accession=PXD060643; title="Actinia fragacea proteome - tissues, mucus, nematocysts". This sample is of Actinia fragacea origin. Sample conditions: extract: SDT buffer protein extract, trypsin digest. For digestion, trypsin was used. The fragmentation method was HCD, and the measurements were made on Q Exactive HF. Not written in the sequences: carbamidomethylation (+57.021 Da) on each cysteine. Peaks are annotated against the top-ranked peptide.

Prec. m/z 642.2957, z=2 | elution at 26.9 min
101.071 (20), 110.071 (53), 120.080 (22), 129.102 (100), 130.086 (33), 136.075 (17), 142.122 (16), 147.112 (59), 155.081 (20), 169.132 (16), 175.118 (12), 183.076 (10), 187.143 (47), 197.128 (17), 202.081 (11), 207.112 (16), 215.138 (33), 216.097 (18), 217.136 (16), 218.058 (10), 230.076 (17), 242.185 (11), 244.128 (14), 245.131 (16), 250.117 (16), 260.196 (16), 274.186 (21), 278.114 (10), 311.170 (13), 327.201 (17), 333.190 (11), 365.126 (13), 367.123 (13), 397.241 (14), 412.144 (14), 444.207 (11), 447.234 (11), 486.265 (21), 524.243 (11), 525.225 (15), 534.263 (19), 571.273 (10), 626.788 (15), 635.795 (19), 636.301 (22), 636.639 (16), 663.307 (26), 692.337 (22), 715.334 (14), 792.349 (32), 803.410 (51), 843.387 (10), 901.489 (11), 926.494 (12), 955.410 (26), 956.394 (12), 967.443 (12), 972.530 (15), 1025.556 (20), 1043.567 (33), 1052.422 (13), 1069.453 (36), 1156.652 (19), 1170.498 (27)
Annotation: 129.102 = y1-H2O; 130.086 = y1-NH3; 136.075 = Y immonium; 147.112 = y1; 187.143 = a2; 197.128 = b2-H2O; 215.138 = b2; 311.170 = b3-H2O; 333.190 = y2; 447.234 = y3; 534.263 = y4; 663.307 = y5; 792.349 = y6; 955.410 = y7; 1052.422 = y8-NH3; 1069.453 = y8; 1170.498 = y9
Suggested sequence: ITNYEESNWK, 99%
Theoretical neutral mass: 1282.5830 Da; Precursor error: -4.8 ppm; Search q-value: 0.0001; Observed mass: 1282.577 Da